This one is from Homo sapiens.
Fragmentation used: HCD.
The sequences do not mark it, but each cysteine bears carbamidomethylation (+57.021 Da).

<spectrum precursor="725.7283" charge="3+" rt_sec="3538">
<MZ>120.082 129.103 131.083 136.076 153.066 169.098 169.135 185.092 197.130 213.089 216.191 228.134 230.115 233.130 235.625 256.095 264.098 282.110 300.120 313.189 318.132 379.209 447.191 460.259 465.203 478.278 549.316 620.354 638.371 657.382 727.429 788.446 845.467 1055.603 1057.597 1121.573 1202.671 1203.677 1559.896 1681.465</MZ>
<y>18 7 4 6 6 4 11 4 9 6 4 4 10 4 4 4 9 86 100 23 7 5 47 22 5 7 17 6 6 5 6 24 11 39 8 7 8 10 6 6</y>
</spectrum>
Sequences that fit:
- (ac)-STSFPVPSKFPLGPAAAVFGR (confident, 99%)
Modifications: acetylation on the N-terminus; Molecular formula: C103H155N25O27; Calculated mass: 2174.1524 Da; Backbone bonds with an ion: 10 of 20; Protein: Nuclear factor of activated T-cells, cytoplasmic 1 (NFATC1, O95644); Location: 3-23; Taxon: Homo sapiens; Neutral mass: 2174.163 Da; Order not fixed by the main ion series: S1-S3, P5-K9, P11-L12, P14-A15, F19-R21
Peak annotations:
m/z 300.120: b3-H2O
m/z 447.191: b4-H2O
m/z 1055.603: y11
m/z 788.446: y8
m/z 313.189: int(PSK)
m/z 460.259: int(PSKF)
m/z 120.082: imm F
m/z 549.316: y5
m/z 169.135: int(PV-CO)
m/z 845.467: y9
m/z 1203.677: y12 M+1
m/z 197.130: int(PV)
m/z 1202.671: y12
m/z 478.278: y4
m/z 318.132: b3
m/z 620.354: y6
m/z 213.089: b2-H2O
m/z 379.209: y3
m/z 465.203: b4
m/z 657.382: y13-NH3++
m/z 185.092: int(PS)
m/z 169.098: int(PA)